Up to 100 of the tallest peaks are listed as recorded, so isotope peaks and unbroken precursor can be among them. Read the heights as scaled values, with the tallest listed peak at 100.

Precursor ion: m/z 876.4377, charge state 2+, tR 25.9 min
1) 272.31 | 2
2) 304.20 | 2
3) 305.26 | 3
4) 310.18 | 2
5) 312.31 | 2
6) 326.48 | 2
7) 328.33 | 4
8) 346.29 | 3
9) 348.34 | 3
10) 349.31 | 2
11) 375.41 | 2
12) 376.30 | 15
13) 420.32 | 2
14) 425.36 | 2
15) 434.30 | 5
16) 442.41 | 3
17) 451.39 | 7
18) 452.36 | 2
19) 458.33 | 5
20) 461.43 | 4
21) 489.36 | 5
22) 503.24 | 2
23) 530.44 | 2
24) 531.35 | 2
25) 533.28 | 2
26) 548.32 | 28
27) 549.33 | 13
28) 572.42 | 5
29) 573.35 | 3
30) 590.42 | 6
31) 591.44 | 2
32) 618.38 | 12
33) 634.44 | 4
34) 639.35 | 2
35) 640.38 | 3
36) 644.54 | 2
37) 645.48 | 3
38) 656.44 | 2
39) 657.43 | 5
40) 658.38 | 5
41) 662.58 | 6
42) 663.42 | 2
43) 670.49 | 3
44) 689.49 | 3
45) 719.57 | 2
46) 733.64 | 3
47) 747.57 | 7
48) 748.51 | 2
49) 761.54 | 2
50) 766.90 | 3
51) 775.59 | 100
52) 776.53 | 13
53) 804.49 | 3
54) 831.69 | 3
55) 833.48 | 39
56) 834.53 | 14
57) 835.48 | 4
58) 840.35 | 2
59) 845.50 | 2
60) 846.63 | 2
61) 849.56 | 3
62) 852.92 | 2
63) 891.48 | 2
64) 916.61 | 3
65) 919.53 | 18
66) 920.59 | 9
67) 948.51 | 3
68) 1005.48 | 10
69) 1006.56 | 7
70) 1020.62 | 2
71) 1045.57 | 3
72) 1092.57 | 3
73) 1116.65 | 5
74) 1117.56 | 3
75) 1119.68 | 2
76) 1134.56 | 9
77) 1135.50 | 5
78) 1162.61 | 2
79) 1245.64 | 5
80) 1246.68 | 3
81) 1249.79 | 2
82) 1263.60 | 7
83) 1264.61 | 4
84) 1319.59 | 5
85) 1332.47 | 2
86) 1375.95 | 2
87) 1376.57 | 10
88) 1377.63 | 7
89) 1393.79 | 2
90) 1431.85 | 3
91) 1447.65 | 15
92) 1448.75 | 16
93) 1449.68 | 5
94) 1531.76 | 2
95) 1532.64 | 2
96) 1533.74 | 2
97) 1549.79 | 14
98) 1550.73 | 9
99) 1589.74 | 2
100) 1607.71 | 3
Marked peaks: 272.31 -> y2+ | 689.49 -> y7+ | 833.48 -> y9+ | 1005.48 -> y11+ | 1134.56 -> y12+ | 1263.60 -> y13+ | 1376.57 -> y14+ | 376.30 -> b1+ | 489.36 -> b2+ | 618.38 -> b3+ | 747.57 -> b4+ | 804.49 -> b5+ | 919.53 -> b6+ | 1162.61 -> b9+ | 1249.79 -> b10+ | 1393.79 -> b12+ | 572.42 -> y6-H2O+ | 1245.64 -> y13-H2O+ | 1045.57 -> b8-H2O+ | 348.34 -> a1+ | 461.43 -> a2+ | 1549.79 -> a14+ | 748.51 -> b4+ M+1 | 834.53 -> y9+ M+1 | 920.59 -> b6+ M+1 | 1006.56 -> y11+ M+1 | 1135.50 -> y12+ M+1 | 1246.68 -> y13-H2O+ M+1 | 1264.61 -> y13+ M+1 | 1377.63 -> y14+ M+1
Shortlist:
1. (+304.21)-ALEEGDGSVSGSSPR	firm
PTMs: an iTRAQ 8-plex tag on the N-terminus; Chemical formula: C64[13C]7H118N21[15N]O29; Matched intensity: 38%; Backbone bonds with an ion: 11 of 14; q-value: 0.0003; Neutral mass: 1750.861 Da

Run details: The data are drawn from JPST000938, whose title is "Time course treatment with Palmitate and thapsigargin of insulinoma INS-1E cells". This sample is of Rattus rattus origin. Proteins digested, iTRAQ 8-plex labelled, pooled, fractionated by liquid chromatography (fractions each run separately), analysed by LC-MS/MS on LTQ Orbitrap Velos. Conditions of this sample: material: INS-1E insulinoma cells; strain: INS-1E. The digest was prepared with trypsin. Spectra from LTQ Orbitrap Velos, fragmentation method CID. Fragment masses are of low resolution, good to about 0.5 m/z.